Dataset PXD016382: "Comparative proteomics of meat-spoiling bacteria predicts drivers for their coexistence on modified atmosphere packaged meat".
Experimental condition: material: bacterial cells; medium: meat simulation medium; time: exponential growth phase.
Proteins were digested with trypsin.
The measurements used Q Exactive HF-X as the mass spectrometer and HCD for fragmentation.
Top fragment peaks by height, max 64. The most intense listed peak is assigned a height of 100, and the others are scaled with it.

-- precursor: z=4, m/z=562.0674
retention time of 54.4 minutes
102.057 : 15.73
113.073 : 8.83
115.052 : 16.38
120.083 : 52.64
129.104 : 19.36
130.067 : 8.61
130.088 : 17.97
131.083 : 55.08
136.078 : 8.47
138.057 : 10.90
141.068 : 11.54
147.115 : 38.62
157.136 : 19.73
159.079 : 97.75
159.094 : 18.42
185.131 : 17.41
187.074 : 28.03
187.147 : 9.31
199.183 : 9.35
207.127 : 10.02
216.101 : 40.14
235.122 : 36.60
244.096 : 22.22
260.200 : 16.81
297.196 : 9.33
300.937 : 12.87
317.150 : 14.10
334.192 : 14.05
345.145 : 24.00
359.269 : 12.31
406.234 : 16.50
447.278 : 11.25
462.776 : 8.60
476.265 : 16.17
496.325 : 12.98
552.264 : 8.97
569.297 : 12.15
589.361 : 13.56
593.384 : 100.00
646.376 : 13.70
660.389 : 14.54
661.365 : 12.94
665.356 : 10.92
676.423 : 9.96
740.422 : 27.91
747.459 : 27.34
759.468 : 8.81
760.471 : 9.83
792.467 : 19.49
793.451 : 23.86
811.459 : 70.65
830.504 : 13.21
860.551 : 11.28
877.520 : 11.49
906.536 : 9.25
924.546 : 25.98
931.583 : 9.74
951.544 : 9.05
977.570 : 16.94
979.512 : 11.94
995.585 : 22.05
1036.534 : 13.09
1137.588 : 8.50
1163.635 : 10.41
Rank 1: TGGEFGLPHGLAIAIAM(ox)PHVIK (99%)
Mods: oxidation on M17
Elemental formula: C103H165N27O27S
Calculated monoisotopic mass: 2244.2089 Da
Mass error: +14.1 ppm
Intensity explained: 78%
Cleavages seen: 14 of 21
Organism: Leuconostoc gelidum
Precursor neutral mass: 2244.240 Da
Ion assignments: 102.057 imm E, 115.052 internal GG, 120.083 imm F, 129.104 y1-H2O, 130.088 y1-NH3, 131.083 a2, 141.068 b2-H2O, 147.115 y1, 157.136 internal LA-CO, 159.079 b2, 185.131 internal LA, 187.074 internal GE, 207.127 internal PH-CO, 216.101 b3, 235.122 internal PH, 244.096 internal GGE, 260.200 y2, 297.196 y5²⁺, 317.150 a4, 334.192 internal PHV, 345.145 b4, 359.269 y3, 406.234 y7²⁺, 447.278 internal PHVI, 462.776 y8²⁺, 476.265 internal PHGLA, 569.297 b12²⁺, 593.384 y5, 676.423 y6-CH4SO, 740.422 y6, 747.459 y7-CH4SO, 760.471 y15-CH4SO²⁺, 792.467 y15²⁺, 811.459 y7, 860.551 y8-CH4SO, 877.520 y17²⁺, 924.546 y8, 931.583 y9-CH4SO, 995.585 y9, 1137.588 b12